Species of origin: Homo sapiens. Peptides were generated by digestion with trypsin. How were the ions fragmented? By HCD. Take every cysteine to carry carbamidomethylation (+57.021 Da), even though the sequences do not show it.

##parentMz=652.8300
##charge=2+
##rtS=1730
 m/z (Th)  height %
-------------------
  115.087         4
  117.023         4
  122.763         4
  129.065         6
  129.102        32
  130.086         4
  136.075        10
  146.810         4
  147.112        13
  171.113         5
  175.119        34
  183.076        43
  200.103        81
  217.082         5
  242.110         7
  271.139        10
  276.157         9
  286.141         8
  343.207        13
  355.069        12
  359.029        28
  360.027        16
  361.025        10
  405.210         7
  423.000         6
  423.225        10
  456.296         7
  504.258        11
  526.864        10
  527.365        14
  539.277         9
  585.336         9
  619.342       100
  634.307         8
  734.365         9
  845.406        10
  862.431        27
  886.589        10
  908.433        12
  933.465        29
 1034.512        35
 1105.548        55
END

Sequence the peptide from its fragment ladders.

Taking the precursor at m/z 652.8300 with its charge of 2+, we get a neutral mass of 1303.645 Da.

Reading from the C-terminal end, the y series starts at water plus a proton (19.018):
y1 147.112: +128.094 = K
y2 276.157: +129.045 = tentatively E
y3 423.225: +147.068 = F
y5 619.342: +196.117 = a gap consistent with P + V
y6 734.365: +115.023 = D
y7 862.431: +128.066 = Q
y8 933.465: +71.034 = A
y9 1034.512: +101.047 = T
y10 1105.548: +71.036 = A
From the end of the y ladder to the whole peptide (MH+): 199.10 = a gap consistent with A + Q

b ions read from the N-terminal end; the starting point is a proton (1.007):
b2 200.103: +199.096 = a gap consistent with A + Q
b3 271.139: +71.036 = A

Together the steps give <199.096>ATAQD<196.117>F<129.045>K, with each open stretch written as its mass.

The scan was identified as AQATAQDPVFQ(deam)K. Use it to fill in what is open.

199.096: AQ, 199.096 by calculation
196.117: PV, 196.121 by calculation
129.045: Q(deam), 129.043 by calculation
Whole peptide: calculated 1303.641 Da, measured 1303.645.

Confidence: very high, 99%
Assigned peaks: [(129.102, "y1-H2O"), (130.086, "y1-NH3"), (147.112, "y1"), (183.076, "b2-NH3"), (200.103, "b2"), (271.139, "b3"), (276.157, "y2"), (405.210, "y3-H2O"), (423.225, "y3"), (619.342, "y5"), (734.365, "y6"), (845.406, "y7-NH3"), (862.431, "y7"), (933.465, "y8"), (1034.512, "y9"), (1105.548, "y10")]